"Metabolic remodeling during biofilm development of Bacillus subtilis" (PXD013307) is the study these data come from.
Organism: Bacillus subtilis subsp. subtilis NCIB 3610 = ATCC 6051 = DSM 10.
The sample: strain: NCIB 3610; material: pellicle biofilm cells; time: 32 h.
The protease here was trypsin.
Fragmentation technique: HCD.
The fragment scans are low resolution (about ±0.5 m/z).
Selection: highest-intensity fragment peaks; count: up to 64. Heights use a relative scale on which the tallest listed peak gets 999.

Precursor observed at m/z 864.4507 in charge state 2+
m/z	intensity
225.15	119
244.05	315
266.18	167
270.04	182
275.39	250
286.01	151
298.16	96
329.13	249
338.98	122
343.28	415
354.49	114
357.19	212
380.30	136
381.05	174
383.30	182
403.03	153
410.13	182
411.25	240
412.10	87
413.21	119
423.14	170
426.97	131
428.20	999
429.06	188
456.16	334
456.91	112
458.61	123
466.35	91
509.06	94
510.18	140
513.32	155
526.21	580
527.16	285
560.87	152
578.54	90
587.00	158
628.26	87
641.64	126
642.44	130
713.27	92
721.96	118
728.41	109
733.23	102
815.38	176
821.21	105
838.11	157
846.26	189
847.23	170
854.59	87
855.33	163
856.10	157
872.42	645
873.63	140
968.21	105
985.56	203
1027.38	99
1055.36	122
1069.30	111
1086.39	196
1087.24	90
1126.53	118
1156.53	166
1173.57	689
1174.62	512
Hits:
1. VGEGIVSTIGSSDNHKK: almost certain
Modifications: none
Monoisotopic mass: 1726.8850 Da
Precursor error: +1.1 ppm
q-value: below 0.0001
Protein match: Flotillin-like protein FloA (floA, P54466)
Position in protein: 176-192
Species: Bacillus subtilis
Stretches of unproven order: V1-E3, S12-D13, N14-H15
Assigned peaks: y2 at 275.39; y4 at 526.21; y6 at 728.41; y7 at 815.38; y8 at 872.42; y9 at 985.56; y10 at 1086.39; y11 at 1173.57; y14++ at 721.96; b3 at 286.01; b4 at 343.28; b5 at 456.16; b7 at 642.44; y11-NH3 at 1156.53; y10 M+1 at 1087.24; y11 M+1 at 1174.62